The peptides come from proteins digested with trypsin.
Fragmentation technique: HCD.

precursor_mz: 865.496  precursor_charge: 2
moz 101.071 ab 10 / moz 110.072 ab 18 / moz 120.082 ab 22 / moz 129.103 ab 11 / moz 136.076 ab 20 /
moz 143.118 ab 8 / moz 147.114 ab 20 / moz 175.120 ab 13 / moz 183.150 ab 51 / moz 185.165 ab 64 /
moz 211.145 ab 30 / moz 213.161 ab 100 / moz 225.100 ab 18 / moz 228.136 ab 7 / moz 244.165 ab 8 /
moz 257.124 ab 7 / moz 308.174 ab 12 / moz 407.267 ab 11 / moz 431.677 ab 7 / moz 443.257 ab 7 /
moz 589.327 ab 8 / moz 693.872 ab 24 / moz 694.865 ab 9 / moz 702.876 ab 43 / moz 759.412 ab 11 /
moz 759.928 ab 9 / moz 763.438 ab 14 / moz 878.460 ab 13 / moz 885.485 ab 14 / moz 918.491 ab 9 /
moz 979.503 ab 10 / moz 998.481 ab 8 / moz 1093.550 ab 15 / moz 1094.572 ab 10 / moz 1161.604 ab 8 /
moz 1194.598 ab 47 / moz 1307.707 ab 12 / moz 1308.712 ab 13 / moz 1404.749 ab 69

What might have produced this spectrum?
IVIPLTNTDEVQFLK - high

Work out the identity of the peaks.
147.114 is y1 | 407.267 is y3 | 763.438 is y6 | 878.460 is y7 | 979.503 is y8 | 1093.550 is y9 | 1194.598 is y10 | 1307.707 is y11 | 1404.749 is y12 | 702.876 is y12(2+) | 759.412 is y13(2+) | 213.161 is b2 | 129.103 is y1-H2O | 693.872 is y12-H2O(2+) | 185.165 is a2 | 183.150 is int(IP-CO) | 211.145 is int(IP) | 228.136 is int(VQ) | 101.071 is imm(Q) | 120.082 is imm(F) | 1308.712 is y11 iso1

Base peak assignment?
m/z 213.161 corresponds to b2, i.e. the first 2 residues (IV), charge 1+.

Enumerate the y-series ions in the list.
y1, y3, y6, y7, y8, y9, y10, y11, y12 and y13.

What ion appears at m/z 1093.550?
m/z 1093.550 is y9: the last 9 residues (NTDEVQFLK), charge 1+.

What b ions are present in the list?
b2.